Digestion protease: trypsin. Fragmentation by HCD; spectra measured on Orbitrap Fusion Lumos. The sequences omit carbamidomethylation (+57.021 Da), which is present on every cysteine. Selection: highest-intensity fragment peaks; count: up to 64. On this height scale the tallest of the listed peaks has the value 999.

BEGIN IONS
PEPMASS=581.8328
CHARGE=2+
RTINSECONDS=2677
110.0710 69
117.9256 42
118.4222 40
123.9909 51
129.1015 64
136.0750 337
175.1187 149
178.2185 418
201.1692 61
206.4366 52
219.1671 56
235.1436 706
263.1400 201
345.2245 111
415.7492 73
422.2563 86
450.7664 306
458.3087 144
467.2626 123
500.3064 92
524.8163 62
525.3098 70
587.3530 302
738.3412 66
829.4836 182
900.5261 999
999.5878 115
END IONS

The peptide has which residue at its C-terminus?
R, that is, arginine.

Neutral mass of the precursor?
1161.651 Da, calculated as (m/z − 1.00728) × 2.

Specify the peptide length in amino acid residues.
Length: 9 residues.

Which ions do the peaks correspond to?
136.0750 → immonium Y
175.1187 → y(1)
235.1436 → a(2)
263.1400 → b(2)
345.2245 → y(3)
450.7664 → y(7)^2+
458.3087 → y(4)
500.3064 → y(8)^2+
587.3530 → y(5)
829.4836 → y(6)
900.5261 → y(7)
999.5878 → y(8)

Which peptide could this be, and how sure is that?
YVAK(gg)ELAVR 99%

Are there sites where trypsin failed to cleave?
None.

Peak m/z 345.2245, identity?
m/z 345.2245 is due to y(3), that is, the last 3 residues (AVR), charge 1+.

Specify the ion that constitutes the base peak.
The peak at m/z 900.5261 is y(7): the last 7 residues (AKELAVR), charge 1+.

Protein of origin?
Delta(14)-sterol reductase LBR (LBR, Q14739), residues 187 to 195.